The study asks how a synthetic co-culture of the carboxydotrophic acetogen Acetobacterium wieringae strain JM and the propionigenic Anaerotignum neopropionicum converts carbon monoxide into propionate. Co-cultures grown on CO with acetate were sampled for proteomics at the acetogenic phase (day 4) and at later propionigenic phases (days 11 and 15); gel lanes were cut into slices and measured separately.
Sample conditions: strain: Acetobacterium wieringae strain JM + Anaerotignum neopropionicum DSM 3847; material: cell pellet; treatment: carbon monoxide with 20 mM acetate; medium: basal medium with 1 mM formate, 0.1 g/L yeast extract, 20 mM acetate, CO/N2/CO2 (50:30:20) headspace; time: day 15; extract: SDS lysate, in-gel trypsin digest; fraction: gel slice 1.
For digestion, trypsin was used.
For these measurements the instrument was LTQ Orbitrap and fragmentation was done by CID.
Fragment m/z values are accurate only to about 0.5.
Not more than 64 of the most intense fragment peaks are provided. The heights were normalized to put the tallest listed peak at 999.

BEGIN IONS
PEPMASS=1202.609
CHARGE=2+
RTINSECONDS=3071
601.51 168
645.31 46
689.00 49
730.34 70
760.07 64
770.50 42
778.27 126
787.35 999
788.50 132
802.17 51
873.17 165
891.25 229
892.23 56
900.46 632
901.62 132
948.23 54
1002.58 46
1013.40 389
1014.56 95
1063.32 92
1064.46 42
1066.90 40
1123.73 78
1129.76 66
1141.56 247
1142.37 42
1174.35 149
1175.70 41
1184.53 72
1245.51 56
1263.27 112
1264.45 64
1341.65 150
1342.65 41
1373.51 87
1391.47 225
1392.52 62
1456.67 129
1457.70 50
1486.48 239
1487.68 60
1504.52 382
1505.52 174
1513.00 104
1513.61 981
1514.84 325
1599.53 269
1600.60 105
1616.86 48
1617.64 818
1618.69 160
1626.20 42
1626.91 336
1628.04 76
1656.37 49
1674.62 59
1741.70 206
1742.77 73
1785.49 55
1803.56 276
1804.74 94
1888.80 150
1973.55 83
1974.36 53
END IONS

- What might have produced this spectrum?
  ASLEDFDIGDEAQIIGEGLVNAK - 90%

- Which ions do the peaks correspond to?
  645.31 b6-H2O, 730.34 y7, 760.07 b7-H2O, 778.27 b7, 787.35 y8, 788.50 y8 M+1, 873.17 b8-H2O, 891.25 b8, 892.23 b8 M+1, 900.46 y9, 901.62 y9 M+1, 948.23 b9, 1002.58 y19^2, 1013.40 y10, 1014.56 y10 M+1, 1063.32 b10, 1064.46 b10 M+1, 1066.90 y20^2, 1141.56 y11, 1142.37 y11 M+1, 1174.35 b11-H2O, 1245.51 b12-H2O, 1341.65 y13, 1342.65 y13 M+1, 1373.51 b13-H2O, 1391.47 b13, 1392.52 b13 M+1, 1456.67 y14, 1457.70 y14 M+1, 1486.48 b14-H2O, 1504.52 b14, 1505.52 b14 M+1, 1513.61 y15, 1617.64 b15, 1618.69 b15 M+1, 1626.91 y16, 1628.04 y16 M+1, 1674.62 b16, 1741.70 y17, 1742.77 y17 M+1, 1803.56 b17, 1804.74 b17 M+1, 1888.80 y18

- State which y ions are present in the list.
  y7, y8, y9, y10, y11, y13, y14, y15, y16, y17, y18, y19 and y20.

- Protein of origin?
  Molybdopterin-dependent oxidoreductase (FXB42_01835, A0A5D0WW32, Acetobacterium wieringae), residues 927 to 949; the same sequence is also encoded elsewhere (other genes: 1).

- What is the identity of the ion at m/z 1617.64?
  That peak, m/z 1617.64, is b15: the first 15 residues (ASLEDFDIGDEAQII), charge 1+.

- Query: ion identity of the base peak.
  m/z 787.35 is y8: the last 8 residues (GEGLVNAK), charge 1+.